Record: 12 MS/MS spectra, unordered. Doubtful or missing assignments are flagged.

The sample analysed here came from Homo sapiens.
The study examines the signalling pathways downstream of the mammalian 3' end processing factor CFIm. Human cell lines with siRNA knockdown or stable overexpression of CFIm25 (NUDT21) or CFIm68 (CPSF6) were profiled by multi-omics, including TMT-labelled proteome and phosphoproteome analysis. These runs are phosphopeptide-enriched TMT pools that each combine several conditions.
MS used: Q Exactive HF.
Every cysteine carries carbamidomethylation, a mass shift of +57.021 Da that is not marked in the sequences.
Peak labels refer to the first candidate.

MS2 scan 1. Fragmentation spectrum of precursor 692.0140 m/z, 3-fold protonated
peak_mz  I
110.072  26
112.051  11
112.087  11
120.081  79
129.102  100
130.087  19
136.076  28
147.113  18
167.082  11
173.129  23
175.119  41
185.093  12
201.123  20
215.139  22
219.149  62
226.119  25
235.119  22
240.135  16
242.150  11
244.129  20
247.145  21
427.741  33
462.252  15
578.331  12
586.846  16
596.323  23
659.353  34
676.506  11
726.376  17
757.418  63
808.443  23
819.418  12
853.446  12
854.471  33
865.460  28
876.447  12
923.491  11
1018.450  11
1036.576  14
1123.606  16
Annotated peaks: none made
Likeliest peptide: none found
Precursor neutral mass: 2073.020 Da

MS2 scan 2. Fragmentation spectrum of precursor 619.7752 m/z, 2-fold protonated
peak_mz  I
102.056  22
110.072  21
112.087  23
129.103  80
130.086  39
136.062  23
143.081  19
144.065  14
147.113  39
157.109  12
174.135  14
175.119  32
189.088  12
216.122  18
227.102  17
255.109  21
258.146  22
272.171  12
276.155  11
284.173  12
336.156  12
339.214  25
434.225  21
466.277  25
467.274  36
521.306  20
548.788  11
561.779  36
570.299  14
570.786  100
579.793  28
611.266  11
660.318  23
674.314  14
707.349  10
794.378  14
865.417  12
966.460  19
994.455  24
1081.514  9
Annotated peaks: none made
Likeliest peptide: not identified
Precursor neutral mass: 1237.536 Da

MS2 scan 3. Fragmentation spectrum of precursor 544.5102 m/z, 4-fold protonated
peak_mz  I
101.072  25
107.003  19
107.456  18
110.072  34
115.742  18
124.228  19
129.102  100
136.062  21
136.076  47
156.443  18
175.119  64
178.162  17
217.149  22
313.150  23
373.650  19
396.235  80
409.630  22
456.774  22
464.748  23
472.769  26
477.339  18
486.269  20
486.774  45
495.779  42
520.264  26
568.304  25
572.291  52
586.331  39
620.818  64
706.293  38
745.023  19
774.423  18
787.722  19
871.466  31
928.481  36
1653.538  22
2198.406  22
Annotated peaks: none made
Likeliest peptide: no peptide assigned
Precursor neutral mass: 2174.012 Da

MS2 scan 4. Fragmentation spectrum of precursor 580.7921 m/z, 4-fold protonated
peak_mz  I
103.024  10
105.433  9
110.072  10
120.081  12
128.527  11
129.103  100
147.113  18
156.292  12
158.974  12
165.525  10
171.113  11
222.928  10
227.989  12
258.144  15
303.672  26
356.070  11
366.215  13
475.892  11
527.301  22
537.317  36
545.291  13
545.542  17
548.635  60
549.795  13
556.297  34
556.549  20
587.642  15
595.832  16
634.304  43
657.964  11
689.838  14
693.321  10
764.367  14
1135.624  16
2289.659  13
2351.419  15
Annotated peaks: none made
Likeliest peptide: unidentified
Precursor neutral mass: 2319.139 Da

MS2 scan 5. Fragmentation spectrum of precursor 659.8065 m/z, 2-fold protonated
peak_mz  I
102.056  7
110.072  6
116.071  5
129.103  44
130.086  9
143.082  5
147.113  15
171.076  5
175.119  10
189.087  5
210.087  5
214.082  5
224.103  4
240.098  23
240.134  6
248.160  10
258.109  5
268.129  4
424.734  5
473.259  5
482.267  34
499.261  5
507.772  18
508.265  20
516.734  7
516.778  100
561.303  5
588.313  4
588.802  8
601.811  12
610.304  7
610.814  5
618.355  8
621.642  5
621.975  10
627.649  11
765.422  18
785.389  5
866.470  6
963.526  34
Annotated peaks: 147.113 [y1 +K], 248.160 [y2 +T], 618.355 [y5 +NKQ], 765.422 [y6 +F], 866.470 [y7 +T], 963.526 [y8 +P], 482.267 [y8^2+], 189.087 [b2 +ST], 129.103 [y1-H2O], 130.086 [y1-NH3], 424.734 [y7-H2O^2+], 473.259 [y8-H2O^2+], 516.778 [y9-H3PO4^2+], 171.076 [b2-H2O], 258.109 [b3-H3PO4], 610.814 [parent-H3PO4^2+], 588.313 [int(PTFNK)]
Likeliest peptide: STS[Phospho]PTFNKQTK, 95%
Formula: C53H88N15O22P
Precursor neutral mass: 1317.598 Da

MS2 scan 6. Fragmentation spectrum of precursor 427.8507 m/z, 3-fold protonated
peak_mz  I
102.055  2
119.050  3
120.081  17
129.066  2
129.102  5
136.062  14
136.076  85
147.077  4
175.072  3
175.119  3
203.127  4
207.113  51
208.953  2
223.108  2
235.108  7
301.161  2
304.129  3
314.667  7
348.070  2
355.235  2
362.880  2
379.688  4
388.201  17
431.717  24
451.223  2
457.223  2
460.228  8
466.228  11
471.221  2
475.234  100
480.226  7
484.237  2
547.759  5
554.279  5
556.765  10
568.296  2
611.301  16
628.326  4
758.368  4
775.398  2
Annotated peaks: 175.119 [y1 +R], 235.108 [b2 +AY], 301.161 [y3-H3PO4], 628.326 [y7-H3PO4], 314.667 [y7-H3PO4^2+], 775.398 [y8-H3PO4], 388.201 [y8-H3PO4^2+], 431.717 [y9-H3PO4^2+], 475.234 [y10-H3PO4^2+], 556.765 [y11-H3PO4^2+], 304.129 [b3-H2O], 207.113 [a2], 147.077 [int(SS-CO)], 175.072 [int(SS)], 120.081 [imm. F], 136.076 [imm. Y]
Likeliest peptide: AYSSFGGGRGS[Phospho]R, 99%
Formula: C50H77N18O20P
Precursor neutral mass: 1280.530 Da

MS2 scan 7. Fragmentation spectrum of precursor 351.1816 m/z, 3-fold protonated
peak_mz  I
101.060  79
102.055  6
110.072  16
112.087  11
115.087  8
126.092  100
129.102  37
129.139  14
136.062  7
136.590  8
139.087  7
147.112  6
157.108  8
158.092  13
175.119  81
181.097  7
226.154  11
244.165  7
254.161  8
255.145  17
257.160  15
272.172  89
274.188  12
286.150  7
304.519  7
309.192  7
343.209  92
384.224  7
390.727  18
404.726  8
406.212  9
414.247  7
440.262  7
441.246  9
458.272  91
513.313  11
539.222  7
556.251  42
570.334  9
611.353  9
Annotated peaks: none made
Likeliest peptide: no reliable match
Precursor neutral mass: 1050.523 Da

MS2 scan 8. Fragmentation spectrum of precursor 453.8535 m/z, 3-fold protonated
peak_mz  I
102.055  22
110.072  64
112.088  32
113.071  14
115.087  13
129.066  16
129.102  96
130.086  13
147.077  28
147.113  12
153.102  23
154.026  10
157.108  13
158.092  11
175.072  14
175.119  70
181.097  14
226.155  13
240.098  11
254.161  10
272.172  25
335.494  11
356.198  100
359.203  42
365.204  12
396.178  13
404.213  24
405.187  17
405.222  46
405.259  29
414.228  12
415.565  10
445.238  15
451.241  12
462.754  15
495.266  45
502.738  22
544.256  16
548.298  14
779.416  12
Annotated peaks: 175.119 [y1 +R], 359.203 [y3 +PS], 502.738 [y8^2+], 335.494 [y8^3+], 175.072 [b2 +SS], 157.108 [y1-H2O], 158.092 [y1-NH3], 405.222 [y7-H3PO4^2+], 544.256 [y9-H3PO4^2+], 147.077 [a2], 112.088 [imm. R-NH3]
Likeliest peptide: SST[Phospho]PPRQS[Phospho]PSR, 95%
Formula: C48H84N18O24P2
Precursor neutral mass: 1358.539 Da

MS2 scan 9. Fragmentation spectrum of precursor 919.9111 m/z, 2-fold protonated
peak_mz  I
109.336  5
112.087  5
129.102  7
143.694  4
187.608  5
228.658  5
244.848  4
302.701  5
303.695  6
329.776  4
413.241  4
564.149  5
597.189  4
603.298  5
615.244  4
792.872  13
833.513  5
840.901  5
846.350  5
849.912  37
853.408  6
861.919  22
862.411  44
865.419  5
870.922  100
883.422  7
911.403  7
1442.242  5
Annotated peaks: none made
Likeliest peptide: none found
Precursor neutral mass: 1837.808 Da

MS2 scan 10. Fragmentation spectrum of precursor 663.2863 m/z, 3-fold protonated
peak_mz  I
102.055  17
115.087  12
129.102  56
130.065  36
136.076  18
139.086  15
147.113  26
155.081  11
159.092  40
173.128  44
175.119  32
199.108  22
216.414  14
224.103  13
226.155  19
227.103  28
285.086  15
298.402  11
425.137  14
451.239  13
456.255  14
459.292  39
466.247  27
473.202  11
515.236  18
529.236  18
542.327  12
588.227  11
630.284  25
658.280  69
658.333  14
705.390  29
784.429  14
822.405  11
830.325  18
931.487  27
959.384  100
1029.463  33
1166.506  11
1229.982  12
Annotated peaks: 147.113 [y1 +K], 459.292 [y4 +PKS], 1029.463 [y8], 515.236 [y8^2+], 529.236 [b4], 658.280 [b5 +E], 959.384 [b7 +WD], 129.102 [y1-H2O], 542.327 [y5-H3PO4], 705.390 [y6-H3PO4], 931.487 [y8-H3PO4], 466.247 [y8-H3PO4^2+], 630.284 [a5], 199.108 [int(PE-CO)], 226.155 [int(PK)], 227.103 [int(PE)], 102.055 [imm. E], 159.092 [imm. W]
Likeliest peptide: NREEEWDPEYT[Phospho]PKSK, 98%
Formula: C83H123N22O33P
Precursor neutral mass: 1986.837 Da

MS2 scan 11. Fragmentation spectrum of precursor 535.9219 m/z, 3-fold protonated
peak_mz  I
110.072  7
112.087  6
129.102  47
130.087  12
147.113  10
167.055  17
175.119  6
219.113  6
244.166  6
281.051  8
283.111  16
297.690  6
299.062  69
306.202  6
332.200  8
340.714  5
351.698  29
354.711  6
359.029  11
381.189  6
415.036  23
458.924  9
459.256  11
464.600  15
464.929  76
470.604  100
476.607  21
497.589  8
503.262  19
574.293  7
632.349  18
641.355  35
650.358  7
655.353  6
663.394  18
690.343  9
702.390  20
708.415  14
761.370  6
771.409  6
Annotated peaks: none made
Likeliest peptide: no confident match
Precursor neutral mass: 1604.744 Da

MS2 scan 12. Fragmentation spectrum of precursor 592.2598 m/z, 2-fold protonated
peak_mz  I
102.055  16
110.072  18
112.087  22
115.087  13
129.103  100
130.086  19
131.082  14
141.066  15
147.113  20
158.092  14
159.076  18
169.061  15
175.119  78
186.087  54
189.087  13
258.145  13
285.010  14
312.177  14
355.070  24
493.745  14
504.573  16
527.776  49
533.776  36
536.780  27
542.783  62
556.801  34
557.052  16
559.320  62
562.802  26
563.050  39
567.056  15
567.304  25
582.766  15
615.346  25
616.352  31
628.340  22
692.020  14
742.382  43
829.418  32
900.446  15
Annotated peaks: 175.119 [y1 +R], 559.320 [y5], 186.087 [b2 +AN], 628.340 [y6-H3PO4], 742.382 [y7-H3PO4], 829.418 [y8-H3PO4], 900.446 [y9-H3PO4], 169.061 [b2-NH3], 158.092 [a2], 112.087 [imm. R-NH3]
Likeliest peptide: ANASNS[Phospho]PSSLR, 99%
Formula: C43H75N16O21P
Precursor neutral mass: 1182.505 Da